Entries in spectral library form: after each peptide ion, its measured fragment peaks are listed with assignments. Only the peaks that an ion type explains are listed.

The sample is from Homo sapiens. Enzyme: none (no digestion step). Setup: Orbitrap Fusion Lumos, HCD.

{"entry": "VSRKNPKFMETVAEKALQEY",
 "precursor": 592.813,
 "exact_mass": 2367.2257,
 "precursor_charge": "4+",
 "mz": [120.0806,136.0756,182.0810,293.1127,405.7500,479.2848,544.8079,585.3477,600.3231,606.3278,609.3253,644.0233,644.3597,650.8447,659.8500,686.7098,700.3779,709.3841,729.7241,744.9034,809.4247,880.4420,951.4786],
 "intensity": [11,60,95,56,15,10,9,12,12,15,32,12,19,46,100,10,16,56,17,32,52,12,25],
 "ann": ["immonium F","immonium Y","y1","y2-H2O","b7²⁺","b8²⁺","b9²⁺","b5","b10-H2O²⁺","b16³⁺","b10²⁺","b17³⁺","b17³⁺ M+1","b11-H2O²⁺","b11²⁺","b18³⁺","b12-H2O²⁺","b12²⁺","b19³⁺","b13²⁺","b14²⁺","y7","y8"]}
Posterior probability: 99%